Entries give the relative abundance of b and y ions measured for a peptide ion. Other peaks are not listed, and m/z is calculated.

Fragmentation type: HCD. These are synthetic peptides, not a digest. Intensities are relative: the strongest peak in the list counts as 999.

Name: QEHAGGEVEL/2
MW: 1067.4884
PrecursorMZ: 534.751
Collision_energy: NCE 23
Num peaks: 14
132.102 360 y1
258.108 10 b2
261.145 260 y2
355.149 70 b7^2
360.213 40 y3
395.167 20 b3
404.683 270 b8^2
466.204 40 b4
469.204 939 b9^2
580.247 30 b6
709.290 420 b7
808.358 999 b8
811.394 10 y8
937.401 609 b9

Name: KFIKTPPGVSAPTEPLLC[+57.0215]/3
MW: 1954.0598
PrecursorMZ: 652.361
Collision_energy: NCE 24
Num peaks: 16
179.048 909 y1
292.133 539 y2
389.255 20 b3
502.269 280 y4
517.350 10 b4
563.835 50 b11^2
618.397 30 b5
662.885 40 b13^2
727.406 779 b14^2
775.932 80 b15^2
829.412 30 y7
832.475 999 b16^2
889.017 769 b17^2
968.593 10 b9
1126.662 50 b11
1453.805 20 b14

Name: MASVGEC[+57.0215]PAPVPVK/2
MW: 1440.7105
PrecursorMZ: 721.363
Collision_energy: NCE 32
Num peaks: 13
147.113 170 y1
203.085 270 b2
290.117 270 b3
343.234 619 y3
434.241 100 y8^2
539.355 290 y5
707.445 579 y7
867.476 350 y8
996.518 150 y9
1053.540 999 y10
1152.608 180 y11
1239.640 210 y12
1310.677 70 y13

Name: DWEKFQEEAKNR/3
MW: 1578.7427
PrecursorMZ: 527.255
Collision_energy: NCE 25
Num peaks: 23
175.119 20 y1
244.651 130 y4^2
289.162 40 y2
302.114 260 b2
309.172 50 y5^2
373.693 30 y6^2
417.257 60 y3
417.693 10 b6^2
431.156 50 b3
437.723 30 y7^2
482.214 20 b7^2
488.294 120 y4
511.257 260 y8^2
546.735 20 b8^2
575.304 370 y9^2
617.337 70 y5
639.826 999 y10^2
732.865 20 y11^2
746.379 50 y6
834.378 20 b6
963.421 30 b7
1021.506 20 y8
1092.463 20 b8

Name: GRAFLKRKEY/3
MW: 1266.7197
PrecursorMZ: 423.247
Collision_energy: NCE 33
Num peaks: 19
182.081 549 y1
214.130 120 b2
285.167 190 b3
337.211 20 b6^2
362.211 70 y5^2
415.261 240 b7^2
418.753 100 y6^2
432.235 819 b4
439.219 70 y3
479.309 999 b8^2
492.287 70 y7^2
527.806 250 y8^2
543.830 759 b9^2
545.319 350 b5
595.320 300 y4
673.414 120 b6
723.415 400 y5
829.516 20 b7
836.499 90 y6

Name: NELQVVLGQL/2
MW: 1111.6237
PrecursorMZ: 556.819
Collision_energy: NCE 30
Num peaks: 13
132.102 420 y1
244.093 719 b2
260.160 270 y2
317.182 350 y3
357.177 569 b3
430.266 300 y4
485.235 629 b4
529.334 130 y5
584.304 999 b5
628.403 50 y6
683.372 769 b6
796.456 190 b7
853.478 70 b8

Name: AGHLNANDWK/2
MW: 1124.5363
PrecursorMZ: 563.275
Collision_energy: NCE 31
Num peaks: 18
147.113 339 y1
266.125 999 b3
333.192 898 y2
379.209 271 b4
397.183 17 b8^2
448.219 85 y3
493.252 135 b5
499.246 610 y8^2
527.757 203 y9^2
562.262 85 y4
564.289 135 b6
633.299 135 y5
678.332 68 b7
747.342 559 y6
793.359 559 b8
860.426 576 y7
979.438 68 b9
997.485 34 y8

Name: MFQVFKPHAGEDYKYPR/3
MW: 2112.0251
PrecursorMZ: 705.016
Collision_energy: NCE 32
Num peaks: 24
175.119 220 y1
272.172 200 y2
279.116 230 b2
363.700 90 y5^2
407.175 350 b3
435.235 160 y3
506.243 80 b4
514.246 70 y8^2
549.764 100 y9^2
563.330 90 y4
618.294 360 y10^2
666.820 999 y11^2
726.393 350 y5
730.868 260 y12^2
804.402 400 y13^2
841.420 270 y6
853.936 370 y14^2
917.965 190 y15^2
991.500 120 y16^2
1027.484 360 y8
1086.555 40 b9
1098.521 270 y9
1332.633 549 y11
1981.992 30 y16

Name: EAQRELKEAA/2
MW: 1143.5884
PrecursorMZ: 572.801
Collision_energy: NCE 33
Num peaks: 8
201.087 100 b2
329.146 250 b3
408.732 60 y7^2
472.762 350 y8^2
508.280 529 y9^2
816.457 999 y7
944.516 390 y8
1015.553 40 y9

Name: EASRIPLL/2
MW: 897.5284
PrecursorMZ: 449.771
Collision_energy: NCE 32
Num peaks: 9
132.102 999 y1
245.186 98 y2
327.682 215 b6^2
342.239 235 y3
444.220 313 b4
557.304 666 b5
698.456 392 y6
767.441 411 b7
769.493 176 y7

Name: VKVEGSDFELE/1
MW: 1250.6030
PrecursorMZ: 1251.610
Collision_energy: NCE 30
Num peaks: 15
148.060 50 y1
228.171 280 b2
261.145 110 y2
327.239 300 b3
456.282 330 b4
513.303 100 b5
600.335 250 b6
715.362 859 b7
796.336 120 y7
862.430 400 b8
925.379 100 y8
991.473 999 b9
1024.447 130 y9
1104.557 789 b10
1152.542 150 y10